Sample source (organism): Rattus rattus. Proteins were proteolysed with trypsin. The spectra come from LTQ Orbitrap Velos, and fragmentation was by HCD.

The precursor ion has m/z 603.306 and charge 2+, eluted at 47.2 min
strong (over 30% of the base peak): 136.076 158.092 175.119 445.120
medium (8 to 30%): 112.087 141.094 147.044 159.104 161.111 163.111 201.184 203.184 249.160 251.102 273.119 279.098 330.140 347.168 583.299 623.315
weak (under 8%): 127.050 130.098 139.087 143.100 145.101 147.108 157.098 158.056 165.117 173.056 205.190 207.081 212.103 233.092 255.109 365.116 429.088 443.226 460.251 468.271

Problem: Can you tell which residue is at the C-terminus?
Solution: R (arginine).

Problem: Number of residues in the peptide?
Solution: The peptide is 7 residues long.

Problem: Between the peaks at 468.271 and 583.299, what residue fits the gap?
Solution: The two peaks differ by 115.028; this matches aspartate (D), residue mass 115.027.

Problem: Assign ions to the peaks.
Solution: y1 = 175.119, y3 = 347.168, y4 = 460.251, y5 = 623.315, b1 = 468.271, b2 = 583.299, y1-NH3 = 158.092, y2-NH3 = 273.119, y3-NH3 = 330.140, y4-NH3 = 443.226, internal-GD = 173.056, internal-DY-CO = 251.102, internal-DY = 279.098, R-NH3 immonium = 112.087, Y immonium = 136.076

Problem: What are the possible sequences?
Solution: [+304.2054]-YDYLGDR
Estimated confidence: 0.99

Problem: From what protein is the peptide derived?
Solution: Pleckstrin homology domain containing A6 (Plekha6, A0A8I6AI30, Rattus norvegicus), residues 507 to 513.

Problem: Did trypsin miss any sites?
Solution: No, none.